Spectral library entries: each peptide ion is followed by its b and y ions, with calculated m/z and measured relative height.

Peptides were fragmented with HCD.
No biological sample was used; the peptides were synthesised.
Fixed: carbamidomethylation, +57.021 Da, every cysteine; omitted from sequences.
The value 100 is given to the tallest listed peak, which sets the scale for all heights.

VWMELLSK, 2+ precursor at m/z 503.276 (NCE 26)
147.113 2 y1
234.145 6 y2
286.155 32 b2
347.229 4 y3
360.702 1 y6++
417.195 1 b3
453.741 8 y7++
460.313 5 y4
546.238 1 b4
589.356 13 y5
659.322 1 b5
720.396 100 y6
772.406 1 b6
906.475 29 y7

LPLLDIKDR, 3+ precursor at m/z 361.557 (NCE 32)
175.119 88 y1
211.144 83 b2
266.166 75 y4++
290.146 40 y2
323.680 23 y5++
380.222 28 y6++
418.241 94 y3
436.764 24 y7++
531.325 66 y4
646.352 100 y5
759.436 98 y6
872.520 40 y7

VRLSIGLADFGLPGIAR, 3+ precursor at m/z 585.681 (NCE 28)
175.119 2 y1
246.156 2 y2
256.177 1 b2
257.161 30 y5++
313.703 3 y6++
359.240 2 y3
370.245 3 b7++
405.763 3 b8++
415.748 2 y8++
416.262 7 y4
456.293 1 b4
463.277 5 b9++
508.780 1 y10++
513.314 100 y5
536.811 2 b10++
565.322 5 y11++
569.377 3 b5
621.864 1 b12++
626.398 18 y6
683.420 37 y7
698.901 1 b14++
739.482 15 b7
810.520 9 b8
830.488 10 y8
925.547 29 b9
945.515 11 y9
1016.552 4 y10
1072.615 1 b10
1129.636 30 y11
1242.720 10 b12
1396.795 1 b14

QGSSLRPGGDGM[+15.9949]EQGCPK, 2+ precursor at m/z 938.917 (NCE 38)
147.113 24 y1
186.087 2 b2
244.166 100 y2
404.196 14 y3
461.218 16 y4
589.276 8 y5
629.337 14 b6
644.783 2 b13++
718.319 2 y6
840.432 3 b9
922.376 2 y8
955.459 31 b10
1012.481 2 b11
1159.516 2 b12
1248.498 2 y12

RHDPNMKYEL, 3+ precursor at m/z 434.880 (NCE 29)
132.102 38 y1
147.587 11 b2++
205.101 58 b3++
253.627 6 b4++
294.167 21 b2
310.649 18 b5++
342.175 4 y5++
376.169 8 b6++
409.194 100 b3
424.208 4 y3
440.216 6 b7++
447.723 16 y7++
506.247 4 b4
521.748 18 b8++
586.269 21 b9++
620.290 17 b5
683.343 14 y5
751.330 14 b6
797.386 7 y6
879.425 3 b7
894.439 6 y7

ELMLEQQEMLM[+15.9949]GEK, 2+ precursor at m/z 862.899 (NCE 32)
147.113 8 y1
243.134 100 b2
276.155 2 y2
333.177 22 y3
374.174 45 b3
480.212 23 y4
487.258 6 b4
555.252 2 y9++
593.296 18 y5
616.301 4 b5
676.315 1 y11++
724.337 18 y6
744.360 2 b6
853.379 20 y7
872.418 3 b7
981.438 15 y8
1001.461 2 b8
1109.497 18 y9
1238.539 26 y10
1351.623 14 y11
1482.664 5 y12

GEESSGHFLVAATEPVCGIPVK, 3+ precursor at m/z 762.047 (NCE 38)
147.113 28 y1
187.071 25 b2
246.181 11 y2
316.114 4 b3
337.189 2 y6++
343.234 100 y3
386.723 1 y7++
435.249 18 y8++
456.318 3 y4
472.709 2 b9++
513.340 9 y5
522.243 1 b10++
673.370 22 y6
684.258 12 b7
772.439 7 y7
831.327 20 b8
869.491 38 y8
944.411 24 b9
998.534 3 y9
1043.479 17 b10
1099.582 4 y10
1114.516 10 b11
1170.619 2 y11
1185.553 4 b12
1241.656 1 y12
1415.644 1 b14

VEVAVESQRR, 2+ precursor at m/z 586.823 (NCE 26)
175.119 28 y1
229.118 34 b2
328.187 17 b3
399.224 18 b4
472.767 100 y8++
498.292 6 b5
546.311 18 y4
774.422 23 y6
998.527 16 b9

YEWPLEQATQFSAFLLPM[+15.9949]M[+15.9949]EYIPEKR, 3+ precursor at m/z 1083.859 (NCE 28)
175.119 10 y1
293.113 68 b2
303.214 13 y2
479.193 30 b3
529.309 66 y4
576.245 10 b4
642.393 8 y5
663.315 100 y10++
689.329 4 b5
719.857 18 y11++
776.399 5 y12++
818.372 12 b6
928.968 5 y15++
934.499 6 y7
946.430 5 b7
1002.502 9 y16++
1017.468 8 b8
1117.055 9 y18++
1118.515 3 b9
1152.574 15 y19++
1216.603 17 y20++
1228.570 4 y9
1246.574 3 b10
1281.124 13 y21++
1325.623 76 y10
1337.666 9 y22++
1386.193 59 y23++
1438.707 15 y11
1479.232 6 y24++

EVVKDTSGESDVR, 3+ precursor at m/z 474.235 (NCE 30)
175.119 47 y1
195.111 7 y3++
229.118 15 b2
238.627 8 y4++
274.187 100 y2
389.214 25 y3
476.246 93 y4
547.260 22 y10++
596.794 26 y11++
605.289 27 y5
662.310 59 y6
749.342 17 y7
850.390 15 y8
965.417 19 y9

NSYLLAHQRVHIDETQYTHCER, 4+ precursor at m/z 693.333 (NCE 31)
175.119 21 y1
202.082 44 b2
301.129 20 y4++
351.653 12 y5++
365.146 53 b3
464.192 26 y3
478.230 13 b4
601.251 40 y4
660.352 17 b11++
702.299 47 y5
703.661 55 y16+++
727.340 100 y17+++
765.035 91 y18+++
802.729 74 y19+++
857.084 59 y20+++
865.362 46 y6
886.094 25 y21+++
889.453 36 b15++

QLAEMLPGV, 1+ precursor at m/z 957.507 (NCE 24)
242.150 3 b2
272.160 12 y3
313.187 2 b3
385.245 9 y4
442.230 6 b4
516.285 1 y5
573.270 26 b5
645.328 1 y6
686.354 100 b6
716.365 1 y7
783.407 3 b7
840.428 2 b8

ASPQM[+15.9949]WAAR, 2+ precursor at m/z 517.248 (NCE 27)
159.076 4 b2
175.119 2 y1
246.156 2 y2
317.193 1 y3
389.687 1 y6++
438.213 100 y7++
481.729 5 y8++
503.272 3 y4
650.308 5 y5
778.366 4 y6
875.419 9 y7

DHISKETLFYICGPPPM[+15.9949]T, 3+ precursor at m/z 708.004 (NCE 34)
120.066 19 y1
127.050 5 b2++
253.093 100 b2
267.101 21 y2
355.677 1 b6++
364.154 74 y3
366.177 44 b3
406.201 5 b7++
453.209 12 b4
461.206 74 y4
462.743 7 b8++
536.277 24 b9++
558.259 38 y5
581.304 8 b5
615.281 12 y6
617.809 64 b10++
674.351 16 b11++
710.347 7 b6
754.366 3 b12++
775.311 3 y7
782.877 30 b13++
811.394 7 b7
831.403 2 b14++
924.479 8 b8
1071.547 13 b9
1234.610 10 b10
1347.694 3 b11